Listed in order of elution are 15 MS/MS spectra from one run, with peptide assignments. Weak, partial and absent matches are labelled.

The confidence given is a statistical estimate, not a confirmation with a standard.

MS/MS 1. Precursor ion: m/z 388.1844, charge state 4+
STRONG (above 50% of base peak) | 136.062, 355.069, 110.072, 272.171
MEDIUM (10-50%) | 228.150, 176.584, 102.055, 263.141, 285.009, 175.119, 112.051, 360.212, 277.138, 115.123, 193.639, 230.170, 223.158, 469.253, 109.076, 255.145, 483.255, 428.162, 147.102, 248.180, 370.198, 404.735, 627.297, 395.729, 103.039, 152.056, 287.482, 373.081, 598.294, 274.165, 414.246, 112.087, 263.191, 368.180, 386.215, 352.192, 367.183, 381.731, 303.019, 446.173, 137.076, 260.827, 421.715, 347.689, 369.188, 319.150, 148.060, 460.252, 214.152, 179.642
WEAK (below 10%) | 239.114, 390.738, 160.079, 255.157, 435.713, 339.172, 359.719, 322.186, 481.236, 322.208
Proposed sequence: [+229.1629]-RS[+79.9663]PTHEM[+15.9949]NPR - fairly confident
Precursor error: +0.9 ppm; Bond coverage: 5 of 9; Precursor neutral mass: 1548.708 Da
Peak labels:
ion	m/z
Imm-E	102.055
Imm-H	110.072
Imm-R-NH3	112.087
y1	175.119
b1++	193.639
b2-H3PO4++	228.150
tag ion	230.170
y2-NH3	255.145
y2	272.171
b2++	277.138
b4-H2O++	367.183
y3-NH3	369.188
y3	386.215
b5-H3PO4++	395.729
b5-H2O++	435.713
b6-H3PO4++	460.252
y4-CH4SO	469.253
y5-CH4SO	598.294

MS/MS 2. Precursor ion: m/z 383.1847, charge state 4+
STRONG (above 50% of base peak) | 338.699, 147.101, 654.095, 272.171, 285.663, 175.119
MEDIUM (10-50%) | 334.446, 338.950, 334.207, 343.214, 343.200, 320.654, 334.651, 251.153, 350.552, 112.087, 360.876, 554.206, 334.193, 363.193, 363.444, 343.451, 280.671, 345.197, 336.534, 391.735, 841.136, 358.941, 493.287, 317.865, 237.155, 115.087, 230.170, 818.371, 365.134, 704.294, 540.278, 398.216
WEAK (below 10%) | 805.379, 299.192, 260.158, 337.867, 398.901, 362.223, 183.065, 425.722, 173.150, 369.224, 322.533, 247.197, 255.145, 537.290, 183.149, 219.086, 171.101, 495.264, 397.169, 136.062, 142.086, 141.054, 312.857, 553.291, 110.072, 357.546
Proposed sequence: [+229.1629]-DRS[+79.9663]PIRGS[+79.9663]PR - confident
Precursor error: -1.2 ppm; Bond coverage: 5 of 9; Precursor neutral mass: 1528.710 Da
Peak labels:
ion	m/z
Imm-R-NH3	112.087
y3-H3PO4++	171.101
y1	175.119
tag ion	230.170
b2++	251.153
y2-NH3	255.145
y2	272.171
b3-H3PO4++	285.663
b4-H3PO4++	334.193
y6-H3PO4++	334.207
b3++	334.651
b1	345.197
y4-H3PO4	398.216

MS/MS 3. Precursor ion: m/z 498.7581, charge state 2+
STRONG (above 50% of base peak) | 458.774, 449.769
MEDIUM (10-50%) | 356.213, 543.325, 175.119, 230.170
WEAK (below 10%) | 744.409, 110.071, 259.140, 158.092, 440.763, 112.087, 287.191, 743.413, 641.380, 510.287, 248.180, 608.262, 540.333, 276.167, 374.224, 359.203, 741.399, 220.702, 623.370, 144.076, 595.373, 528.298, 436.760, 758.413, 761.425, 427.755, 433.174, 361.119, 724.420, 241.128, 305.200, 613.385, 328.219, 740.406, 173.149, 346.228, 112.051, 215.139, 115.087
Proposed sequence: [+229.1629]-GS[+79.9663]PGLTR - confident
Precursor error: +1.2 ppm; Bond coverage: 5 of 6; Precursor neutral mass: 995.502 Da
Peak labels:
ion	m/z
Imm-R-NH3	112.087
y1-NH3	158.092
y1	175.119
internal LT	215.139
tag ion	230.170
y2-NH3	259.140
y2	276.167
b1	287.191
b2-H3PO4	356.213
parent-H3PO4++	449.769
b4-H3PO4	510.287
y5	543.325
b4	608.262
b5-H3PO4	623.370
b6-H3PO4	724.420

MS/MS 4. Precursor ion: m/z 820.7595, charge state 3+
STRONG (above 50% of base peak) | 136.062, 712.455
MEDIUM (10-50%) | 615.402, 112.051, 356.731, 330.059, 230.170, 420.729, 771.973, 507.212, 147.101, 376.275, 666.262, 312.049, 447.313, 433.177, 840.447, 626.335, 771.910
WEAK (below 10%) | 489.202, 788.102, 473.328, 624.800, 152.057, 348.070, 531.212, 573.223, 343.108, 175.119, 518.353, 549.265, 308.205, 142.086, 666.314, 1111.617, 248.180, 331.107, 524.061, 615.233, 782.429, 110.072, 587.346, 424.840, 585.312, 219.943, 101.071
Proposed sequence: [+229.1629]-NSRPSS[+79.9663]PVNTPSSQPPAAK[+229.1629] - fairly confident; alternatively [+229.1629]-NSRPS[+79.9663]SPVNTPSSQPPAAK[+229.1629] - doubtful
Precursor error: -0.4 ppm; Bond coverage: 7 of 18; Precursor neutral mass: 2459.257 Da
Peak labels, taking the likeliest candidate:
ion	m/z
Imm-Q	101.071
tag ion	230.170
y4++	308.205
y5++	356.731
y1	376.275
b6-H3PO4++	420.729
y2	447.313
y3	518.353
b3	587.346
y4	615.402
b9++	624.800
b10-H3PO4++	626.335
b10-H2O++	666.314
y5	712.455
parent-H3PO4+++	788.102
b6-H3PO4	840.447

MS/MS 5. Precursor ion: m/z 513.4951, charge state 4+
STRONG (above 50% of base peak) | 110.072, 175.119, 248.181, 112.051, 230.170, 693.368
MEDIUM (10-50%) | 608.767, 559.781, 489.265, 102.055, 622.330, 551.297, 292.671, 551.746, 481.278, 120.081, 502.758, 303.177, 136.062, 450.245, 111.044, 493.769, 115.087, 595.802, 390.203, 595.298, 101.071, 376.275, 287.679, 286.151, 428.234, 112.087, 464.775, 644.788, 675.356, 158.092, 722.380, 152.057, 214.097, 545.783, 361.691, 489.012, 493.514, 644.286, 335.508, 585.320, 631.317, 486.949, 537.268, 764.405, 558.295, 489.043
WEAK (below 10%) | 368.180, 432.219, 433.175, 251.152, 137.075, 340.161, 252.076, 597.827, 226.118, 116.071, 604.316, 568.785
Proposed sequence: [+229.1629]-T[+79.9663]GSQHGPQNAAAATFQR - leaning; alternatively [+229.1629]-TGS[+79.9663]QHGPQNAAAATFQR - doubtful
Precursor neutral mass: 2049.951 Da
Peak labels, taking the likeliest candidate:
ion	m/z
Imm-Q	101.071
Imm-H	110.072
Imm-R-NH3	112.087
Imm-F	120.081
y1-NH3	158.092
y1	175.119
internal PQ	226.118
tag ion	230.170
y2-NH3	286.151
y2	303.177
internal PQN	340.161
b5-H3PO4++	361.691
b6-H3PO4++	390.203
y3	450.245
b8-H3PO4++	502.758
y4	551.297
b8++	551.746
b9-H3PO4++	559.781
b4-H3PO4	585.320
b10-H3PO4++	595.298
b10-H3PO4++ M+1	595.802
y5-H2O	604.316
b9++	608.767
y5	622.330
b10++	644.286
b10++ M+1	644.788
y6-H2O	675.356
y6	693.368
b5-H3PO4	722.380
y7	764.405

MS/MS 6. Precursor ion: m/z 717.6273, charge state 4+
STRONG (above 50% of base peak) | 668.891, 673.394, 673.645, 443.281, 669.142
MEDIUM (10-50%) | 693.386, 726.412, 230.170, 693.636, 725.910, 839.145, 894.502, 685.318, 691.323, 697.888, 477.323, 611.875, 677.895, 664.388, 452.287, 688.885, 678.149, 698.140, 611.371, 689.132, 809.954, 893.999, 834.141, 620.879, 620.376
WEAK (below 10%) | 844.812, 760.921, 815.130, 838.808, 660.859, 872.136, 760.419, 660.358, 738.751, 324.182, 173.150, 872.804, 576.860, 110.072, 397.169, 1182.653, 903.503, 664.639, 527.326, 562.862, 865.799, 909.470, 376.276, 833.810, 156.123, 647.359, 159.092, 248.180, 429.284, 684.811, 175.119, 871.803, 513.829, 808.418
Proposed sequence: [+229.1629]-AGTK[+229.1629]S[+79.9663]PAVS[+79.9663]PSK[+229.1629]TSEDTK[+229.1629] - fairly confident
Precursor error: -3.5 ppm; Bond coverage: 5 of 17; Precursor neutral mass: 2866.480 Da
Peak labels:
ion	m/z
tag ion	230.170
y1	376.276
b5-H3PO4++	443.281
y2	477.323
b7-H3PO4++	527.326
b8-H3PO4++	576.860
b9-H3PO4++	660.358
b9-H3PO4++ M+1	660.859
y9++	725.910
y9++ M+1	726.412
y10-H3PO4++	760.419
y10-H3PO4++ M+1	760.921
y5	808.418
y11-H3PO4++	809.954
y13-H3PO4++	893.999
y6	909.470

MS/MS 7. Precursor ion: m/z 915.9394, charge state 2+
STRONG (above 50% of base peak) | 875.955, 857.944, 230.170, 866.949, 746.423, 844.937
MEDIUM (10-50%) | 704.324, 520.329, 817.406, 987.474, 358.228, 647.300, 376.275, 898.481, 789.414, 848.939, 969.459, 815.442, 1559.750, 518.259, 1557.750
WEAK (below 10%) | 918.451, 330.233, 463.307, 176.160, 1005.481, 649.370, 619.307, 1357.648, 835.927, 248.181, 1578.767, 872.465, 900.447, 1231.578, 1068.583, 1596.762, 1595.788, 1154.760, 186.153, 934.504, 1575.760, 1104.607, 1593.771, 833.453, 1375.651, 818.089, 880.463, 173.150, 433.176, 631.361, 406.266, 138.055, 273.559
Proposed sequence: [+229.1629]-QC[+57.0215]EGITS[+79.9663]PEGSK[+229.1629] - fairly confident
Precursor error: +0.3 ppm; Bond coverage: 11 of 11; Precursor neutral mass: 1829.864 Da
Peak labels:
ion	m/z
tag ion	230.170
a1	330.233
b1	358.228
y1	376.275
y2	463.307
b2	518.259
y3	520.329
a3	619.307
y4-H2O	631.361
b3	647.300
y4	649.370
b4	704.324
y5	746.423
a5	789.414
y6-H3PO4	815.442
b5	817.406
parent-H3PO4++	866.949
b6-H2O	900.447
b6	918.451
b7-H3PO4	987.474

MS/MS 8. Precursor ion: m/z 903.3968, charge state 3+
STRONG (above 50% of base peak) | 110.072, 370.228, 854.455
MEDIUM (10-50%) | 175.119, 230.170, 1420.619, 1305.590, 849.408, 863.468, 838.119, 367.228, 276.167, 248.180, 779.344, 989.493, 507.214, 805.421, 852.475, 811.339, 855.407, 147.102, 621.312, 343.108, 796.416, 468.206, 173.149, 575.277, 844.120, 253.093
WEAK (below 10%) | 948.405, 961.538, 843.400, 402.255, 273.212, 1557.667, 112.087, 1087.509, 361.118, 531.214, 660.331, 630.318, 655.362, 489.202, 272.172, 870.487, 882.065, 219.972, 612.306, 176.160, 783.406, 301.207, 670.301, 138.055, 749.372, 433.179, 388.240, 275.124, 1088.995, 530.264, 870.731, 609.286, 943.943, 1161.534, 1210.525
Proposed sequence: [+229.1629]-AS[+79.9663]PALGSGHHDGSGDSLEM[+15.9949]SSLDR - fairly confident
Precursor error: -2.3 ppm; Bond coverage: 6 of 23; Precursor neutral mass: 2707.169 Da
Peak labels:
ion	m/z
Imm-H	110.072
Imm-R-NH3	112.087
y1	175.119
tag ion	230.170
a1	273.212
b1	301.207
b2-H3PO4	370.228
b2	468.206
b11-H3PO4++	621.312
y6-CH4SO	660.331
b11++	670.301
b5	749.372
y15-CH4SO++	779.344
y15++	811.339
b8-H3PO4	852.475
parent-H3PO4+++	870.731
parent-CH4SO+++	882.065
b18-H3PO4++	943.943
y9-CH4SO	989.493
b9	1087.509
y11-CH4SO	1161.534
y13-CH4SO	1305.590
y14-CH4SO	1420.619
y15-CH4SO	1557.667

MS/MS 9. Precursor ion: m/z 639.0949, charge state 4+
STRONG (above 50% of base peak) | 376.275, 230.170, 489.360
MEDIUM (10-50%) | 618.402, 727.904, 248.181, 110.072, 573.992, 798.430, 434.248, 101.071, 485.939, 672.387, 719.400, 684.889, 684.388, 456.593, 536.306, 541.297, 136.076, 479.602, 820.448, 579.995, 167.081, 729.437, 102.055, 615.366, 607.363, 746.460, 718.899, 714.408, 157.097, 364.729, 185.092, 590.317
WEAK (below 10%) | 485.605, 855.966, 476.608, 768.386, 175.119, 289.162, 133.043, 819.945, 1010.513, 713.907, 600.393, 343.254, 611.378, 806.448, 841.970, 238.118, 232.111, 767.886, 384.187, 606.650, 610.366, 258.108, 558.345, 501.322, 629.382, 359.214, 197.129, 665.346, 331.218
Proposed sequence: [+229.1629]-LGTGGGGS[+79.9663]PDK[+229.1629]SPSAQELK[+229.1629] - confident
Precursor error: +1.9 ppm; Bond coverage: 9 of 18; Precursor neutral mass: 2552.350 Da
Peak labels:
ion	m/z
Imm-Q	101.071
Imm-E	102.055
internal SP-CO	157.097
internal SP-H2O	167.081
internal SP	185.092
tag ion	230.170
internal QE	258.108
b1	343.254
y4-H2O++	364.729
y1	376.275
internal PSAQ	384.187
y2	489.360
b3	501.322
b4	558.345
y3-H2O	600.393
b5	615.366
y3	618.402
internal K[+229.1629]SPS	629.382
b6	672.387
b11-H3PO4++	684.388
b11-H3PO4++ M+1	684.889
b12-H3PO4++	727.904
y4-NH3	729.437
y4	746.460
b12-H2O++	767.886
b12-NH3++	768.386
b8-H3PO4	798.430
b14-H3PO4++	819.945
b14-H3PO4++ M+1	820.448
b10-H3PO4	1010.513

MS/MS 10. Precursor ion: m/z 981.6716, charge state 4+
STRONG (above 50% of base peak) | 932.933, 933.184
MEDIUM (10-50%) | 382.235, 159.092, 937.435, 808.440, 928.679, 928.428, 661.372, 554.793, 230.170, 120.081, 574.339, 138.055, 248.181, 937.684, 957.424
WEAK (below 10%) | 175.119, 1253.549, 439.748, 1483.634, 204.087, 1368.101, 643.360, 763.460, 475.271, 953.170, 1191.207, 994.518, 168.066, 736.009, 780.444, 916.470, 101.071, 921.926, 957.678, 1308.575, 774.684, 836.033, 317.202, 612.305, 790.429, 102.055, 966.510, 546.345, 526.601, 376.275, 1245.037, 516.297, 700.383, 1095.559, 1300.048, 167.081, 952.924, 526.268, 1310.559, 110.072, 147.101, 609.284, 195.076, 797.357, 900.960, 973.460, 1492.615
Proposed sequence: [+229.1629]-STGVSFWTQDS[+79.9663]DENEQERQS[+79.9663]DTEDGSSK[+229.1629]R - leaning; alternatively [+229.1629]-STGVSFWT[+79.9663]QDSDENEQERQS[+79.9663]DTEDGSSK[+229.1629]R - doubtful; alternatively [+229.1629]-STGVSFWT[+79.9663]QDS[+79.9663]DENEQERQSDTEDGSSK[+229.1629]R - doubtful
Precursor neutral mass: 3922.657 Da
Peak labels, taking the likeliest candidate:
ion	m/z
Imm-Q	101.071
Imm-E	102.055
Imm-F	120.081
Imm-W	159.092
y1	175.119
tag ion	230.170
b1	317.202
y5++	382.235
y6++	439.748
b3	475.271
a4	546.345
y8++	554.793
b4	574.339
y9++	612.305
b5-H2O	643.360
b5	661.372
y5	763.460
a6	780.444
b6-H2O	790.429
b6	808.440
y14-H2O++	957.424
b7	994.518
b8	1095.559

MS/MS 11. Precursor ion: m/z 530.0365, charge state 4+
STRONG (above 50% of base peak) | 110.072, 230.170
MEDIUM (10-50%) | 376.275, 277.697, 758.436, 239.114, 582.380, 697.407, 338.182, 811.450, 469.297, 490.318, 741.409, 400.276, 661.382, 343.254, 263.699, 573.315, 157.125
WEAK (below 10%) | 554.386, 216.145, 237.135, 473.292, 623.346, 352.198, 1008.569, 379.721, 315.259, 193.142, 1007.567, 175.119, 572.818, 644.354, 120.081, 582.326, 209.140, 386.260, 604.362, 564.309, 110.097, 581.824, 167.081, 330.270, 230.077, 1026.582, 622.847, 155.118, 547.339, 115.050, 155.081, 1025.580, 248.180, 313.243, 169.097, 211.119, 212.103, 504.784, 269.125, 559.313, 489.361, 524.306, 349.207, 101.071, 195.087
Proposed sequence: [+229.1629]-IGS[+79.9663]LDNITHVPGGGNK[+229.1629] - confident
Precursor error: +4.0 ppm; Bond coverage: 8 of 15; Precursor neutral mass: 2116.117 Da
Peak labels:
ion	m/z
Imm-H	110.072
internal GG	115.050
internal PG	155.081
internal HV-CO	209.140
internal TH-CO	211.119
internal PGG	212.103
internal DN	230.077
tag ion	230.170
internal HV	237.135
internal TH	239.114
internal PGGG	269.125
a1	315.259
internal THV	338.182
b1	343.254
internal ITH	352.198
y1	376.275
y6++	379.721
b2	400.276
b3-H3PO4	469.297
y2-NH3	473.292
y2	490.318
y3	547.339
b9-H3PO4++	581.824
b9-H3PO4++ M+1	582.326
b4-H3PO4	582.380
y4	604.362
y5-NH3	644.354
y5	661.382
b5-H3PO4	697.407
y6-NH3	741.409
y6	758.436
b6-H3PO4	811.450
b8-H3PO4	1025.580
b8-H3PO4 M+1	1026.582

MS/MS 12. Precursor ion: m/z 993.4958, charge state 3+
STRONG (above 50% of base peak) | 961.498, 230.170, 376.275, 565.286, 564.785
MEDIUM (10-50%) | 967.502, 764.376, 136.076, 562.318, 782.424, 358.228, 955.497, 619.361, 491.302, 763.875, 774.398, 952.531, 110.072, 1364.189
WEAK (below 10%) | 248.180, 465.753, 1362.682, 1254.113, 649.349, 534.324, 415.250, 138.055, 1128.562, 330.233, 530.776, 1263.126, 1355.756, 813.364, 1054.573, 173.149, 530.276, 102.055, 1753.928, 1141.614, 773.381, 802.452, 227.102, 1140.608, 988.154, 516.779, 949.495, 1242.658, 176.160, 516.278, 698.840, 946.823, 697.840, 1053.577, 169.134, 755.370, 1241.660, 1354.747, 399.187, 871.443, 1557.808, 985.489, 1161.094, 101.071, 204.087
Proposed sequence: [+229.1629]-QGFPDRES[+79.9663]PVSDLTSTGLYQDK[+229.1629] - confident
Precursor error: +6.0 ppm; Bond coverage: 15 of 21; Precursor neutral mass: 2977.466 Da
Peak labels:
ion	m/z
Imm-Q	101.071
Imm-E	102.055
Imm-Y	136.076
tag ion	230.170
a1	330.233
b1	358.228
y1	376.275
internal PVSD	399.187
b2	415.250
b6++	465.753
y2	491.302
b7++	530.276
b7++ M+1	530.776
a3	534.324
b3	562.318
b8-H3PO4++	564.785
b8-H3PO4++ M+1	565.286
y3	619.361
b12-H3PO4++	763.875
b12-H3PO4++ M+1	764.376
b5	774.398
y4	782.424
y6	952.531
y7	1053.577
b8-H3PO4	1128.562
y8	1140.608
y8 M+1	1141.614
y9	1241.660
y9 M+1	1242.658
y10	1354.747
y10 M+1	1355.756

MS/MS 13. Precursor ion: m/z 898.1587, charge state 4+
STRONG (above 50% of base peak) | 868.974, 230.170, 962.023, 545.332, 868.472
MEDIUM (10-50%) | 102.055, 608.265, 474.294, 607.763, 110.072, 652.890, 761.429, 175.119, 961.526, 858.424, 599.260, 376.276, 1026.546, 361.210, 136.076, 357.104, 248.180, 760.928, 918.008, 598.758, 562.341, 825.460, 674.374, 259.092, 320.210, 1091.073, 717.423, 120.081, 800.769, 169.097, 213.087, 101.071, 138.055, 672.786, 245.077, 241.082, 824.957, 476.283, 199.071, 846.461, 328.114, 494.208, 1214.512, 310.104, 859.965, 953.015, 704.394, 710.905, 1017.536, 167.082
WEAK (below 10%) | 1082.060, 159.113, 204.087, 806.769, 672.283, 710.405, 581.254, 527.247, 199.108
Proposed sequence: [+229.1629]-MLAES[+79.9663]DDS[+79.9663]GDEESVSQTDK[+229.1629]TELQSTLR - fairly confident; alternatively [+229.1629]-MLAES[+79.9663]DDSGDEES[+79.9663]VSQTDK[+229.1629]TELQSTLR - doubtful
Precursor error: +6.2 ppm; Bond coverage: 15 of 26; Precursor neutral mass: 3588.606 Da
Peak labels, taking the likeliest candidate:
ion	m/z
Imm-Q	101.071
Imm-E	102.055
y1	175.119
tag ion	230.170
b1	361.210
b2	474.294
y4	476.283
b3	545.332
y9++	652.890
b4	674.374
y10++	710.405
y10++ M+1	710.905
y6	717.423
y11++	760.928
y11++ M+1	761.429
y12++	824.957
y12++ M+1	825.460
y7	846.461
b6-H3PO4	858.424
y13-NH3++	859.965
y13++	868.472
y13++ M+1	868.974
y14++	918.008
y15-NH3++	953.015
y15++	961.526
y15++ M+1	962.023
y16-NH3++	1017.536
y17-NH3++	1082.060

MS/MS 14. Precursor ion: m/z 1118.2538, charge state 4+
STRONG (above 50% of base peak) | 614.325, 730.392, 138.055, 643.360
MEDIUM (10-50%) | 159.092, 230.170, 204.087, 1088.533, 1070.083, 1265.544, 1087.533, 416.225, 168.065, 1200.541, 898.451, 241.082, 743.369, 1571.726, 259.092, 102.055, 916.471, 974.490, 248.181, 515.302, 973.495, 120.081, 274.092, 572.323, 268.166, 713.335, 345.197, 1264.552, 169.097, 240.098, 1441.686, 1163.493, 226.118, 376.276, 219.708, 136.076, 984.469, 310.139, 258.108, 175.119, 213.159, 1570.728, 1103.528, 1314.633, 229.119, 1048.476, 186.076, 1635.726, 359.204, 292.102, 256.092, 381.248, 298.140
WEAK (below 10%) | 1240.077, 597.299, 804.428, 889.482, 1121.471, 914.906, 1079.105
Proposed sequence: [+229.1629]-DVAGASWGNVS[+79.9663]GEEEEEEDGPAVLVEQLTDSAM[+15.9949]EPTGPSR - fairly confident
Precursor error: +6.3 ppm; Bond coverage: 16 of 39; Precursor neutral mass: 4468.986 Da
Peak labels:
ion	m/z
Imm-E	102.055
Imm-W	159.092
internal PA	169.097
y1	175.119
internal VL	213.159
internal GPA	226.118
internal VE	229.119
tag ion	230.170
internal EQ-H2O	240.098
internal EE-H2O	241.082
internal EQ	258.108
internal EE	259.092
internal PAV	268.166
b1	345.197
y3	359.204
internal PAVL	381.248
y4	416.225
b3	515.302
b4	572.323
y6-NH3	597.299
y6	614.325
b5	643.360
b6	730.392
y7	743.369
b7	916.471
b8	973.495
y10-CH4SO	984.469
y10	1048.476
b9	1087.533
b9 M+1	1088.533
y11	1163.493
y12-CH4SO	1200.541
y12	1264.552
b13-H3PO4	1441.686
b14-H3PO4	1570.728

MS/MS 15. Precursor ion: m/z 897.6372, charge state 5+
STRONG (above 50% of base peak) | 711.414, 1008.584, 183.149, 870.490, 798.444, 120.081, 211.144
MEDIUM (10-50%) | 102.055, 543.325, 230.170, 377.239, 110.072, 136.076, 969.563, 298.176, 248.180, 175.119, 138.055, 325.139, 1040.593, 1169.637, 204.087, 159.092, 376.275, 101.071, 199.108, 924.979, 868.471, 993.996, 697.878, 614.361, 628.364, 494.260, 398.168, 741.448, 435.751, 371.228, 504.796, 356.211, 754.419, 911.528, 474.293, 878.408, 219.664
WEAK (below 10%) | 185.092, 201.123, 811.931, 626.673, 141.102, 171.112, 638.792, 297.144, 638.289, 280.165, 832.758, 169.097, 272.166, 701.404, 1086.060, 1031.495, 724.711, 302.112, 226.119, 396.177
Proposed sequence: [+229.1629]-FPPGLEVAEQS[+79.9663]SGELGPGNEPAAHSLWDLT[+79.9663]PLSPAPLASR - doubtful; alternatively [+229.1629]-FPPGLEVAEQSS[+79.9663]GELGPGNEPAAHSLWDLT[+79.9663]PLSPAPLASR - doubtful; alternatively [+229.1629]-FPPGLEVAEQSSGELGPGNEPAAHS[+79.9663]LWDLT[+79.9663]PLSPAPLASR - doubtful; alternatively [+229.1629]-FPPGLEVAEQS[+79.9663]SGELGPGNEPAAHS[+79.9663]LWDLTPLSPAPLASR - doubtful
Precursor neutral mass: 4483.150 Da
Peak labels, taking the likeliest candidate:
ion	m/z
Imm-Q	101.071
Imm-E	102.055
Imm-H	110.072
Imm-F	120.081
internal PA-CO	141.102
Imm-W	159.092
internal PA	169.097
internal GL	171.112
y1	175.119
internal PL-CO	183.149
internal SP	185.092
internal SL	201.123
internal PL	211.144
tag ion	230.170
y5++	272.166
internal PLS-H2O	280.165
internal PLS	298.176
internal WD	302.112
y7++	356.211
b1	377.239
internal PGNE	398.168
b2	474.293
internal PPGLE	494.260
y10++	504.796
y5	543.325
y6	614.361
b4	628.364
y7	711.414
b5	741.448
y8	798.444
b6	870.490
y9	911.528
b7	969.563
y10	1008.584
b8	1040.593
b9	1169.637

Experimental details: Origin (species): Mus musculus. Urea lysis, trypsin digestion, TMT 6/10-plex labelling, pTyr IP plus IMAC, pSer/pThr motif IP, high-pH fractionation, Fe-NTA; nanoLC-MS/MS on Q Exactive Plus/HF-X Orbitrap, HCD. Recorded for this sample: method: TMT labelled, phosphopeptide enrichment, LC-MS/MS. The peptides come from proteins digested with trypsin. Peptide fragmentation: HCD.